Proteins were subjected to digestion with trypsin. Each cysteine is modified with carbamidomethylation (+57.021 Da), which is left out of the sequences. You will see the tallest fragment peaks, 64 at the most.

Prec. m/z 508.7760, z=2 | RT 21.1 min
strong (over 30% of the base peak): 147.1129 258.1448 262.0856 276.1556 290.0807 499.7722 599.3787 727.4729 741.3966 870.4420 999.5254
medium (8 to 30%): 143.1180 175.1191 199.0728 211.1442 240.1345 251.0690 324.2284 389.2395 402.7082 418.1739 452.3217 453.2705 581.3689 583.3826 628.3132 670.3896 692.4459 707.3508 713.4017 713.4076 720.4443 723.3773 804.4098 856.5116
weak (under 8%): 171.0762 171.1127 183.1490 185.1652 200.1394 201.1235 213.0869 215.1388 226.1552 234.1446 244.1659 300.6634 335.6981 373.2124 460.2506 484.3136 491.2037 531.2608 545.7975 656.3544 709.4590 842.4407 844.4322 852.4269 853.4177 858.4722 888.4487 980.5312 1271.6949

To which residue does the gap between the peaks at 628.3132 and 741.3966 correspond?
Delta = 113.0834; match: leucine or isoleucine (L/I) (residue mass 113.0841).

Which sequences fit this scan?
CELPKLEK (prob. 0.99)

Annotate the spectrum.
- y1+, 147.1129
- y2+, 276.1556
- y3+, 389.2395
- y6+, 727.4729
- y7+, 856.5116
- b2+, 290.0807
- b5+, 628.3132
- b6+, 741.3966
- b7+, 870.4420
- y2-H2O+, 258.1448
- y6-H2O+, 709.4590
- b7-H2O+, 852.4269
- b7-NH3+, 853.4177
- a2+, 262.0856
- a6+, 713.4017
- a7+, 842.4407
- prec-H2O++, 499.7722
- int. LP-CO, 183.1490
- int. LP, 211.1442
- int. PK, 226.1552
- int. LPKL, 452.3217

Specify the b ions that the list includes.
b2, b5, b6 and b7.

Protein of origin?
Kinesin-1 heavy chain (KIF5B, P33176), residues 858 to 865 (other genes whose proteins hold it: 2).